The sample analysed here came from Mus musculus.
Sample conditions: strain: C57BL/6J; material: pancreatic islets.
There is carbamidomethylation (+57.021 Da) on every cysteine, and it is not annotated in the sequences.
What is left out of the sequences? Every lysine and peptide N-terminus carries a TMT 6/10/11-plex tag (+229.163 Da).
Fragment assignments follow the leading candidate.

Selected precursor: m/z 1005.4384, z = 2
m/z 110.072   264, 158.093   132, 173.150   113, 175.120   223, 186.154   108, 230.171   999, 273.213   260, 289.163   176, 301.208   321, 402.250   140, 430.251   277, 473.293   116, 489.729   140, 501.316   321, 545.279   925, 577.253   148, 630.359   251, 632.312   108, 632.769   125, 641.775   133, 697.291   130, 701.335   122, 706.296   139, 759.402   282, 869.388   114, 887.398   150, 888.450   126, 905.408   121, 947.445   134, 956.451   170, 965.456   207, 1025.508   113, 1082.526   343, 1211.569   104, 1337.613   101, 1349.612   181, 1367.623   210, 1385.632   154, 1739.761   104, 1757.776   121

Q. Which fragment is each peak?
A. [(175.12, "y(1)"), (289.16, "y(3)"), (402.25, "y(4)"), (501.32, "y(5)"), (630.36, "y(6)"), (759.40, "y(7)"), (888.45, "y(8)"), (1025.51, "y(9)"), (1082.53, "y(10)"), (1211.57, "y(11)"), (301.21, "b(1)"), (430.25, "b(2)"), (545.28, "b(3)"), (632.31, "b(4)"), (158.09, "y(1)-NH3"), (1367.62, "y(13)-H3PO4"), (701.34, "b(5)-H3PO4"), (887.40, "b(7)-H3PO4"), (577.25, "b(9)-H3PO4++"), (641.78, "b(10)-H3PO4++"), (706.30, "b(11)-H3PO4++"), (869.39, "b(15)-H3PO4++"), (273.21, "a(1)"), (956.45, "prec-H3PO4++"), (110.07, "Imm-H"), (230.17, "cleaved tag")]

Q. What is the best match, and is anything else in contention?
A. AEDSS(+79.97)EGHEEEVLGGR
How sure: 98%

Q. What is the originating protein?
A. Receptor-type tyrosine-protein phosphatase-like N (Ptprn, Q60673), residues 304 to 319.

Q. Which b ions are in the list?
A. b1, b2, b3 and b4.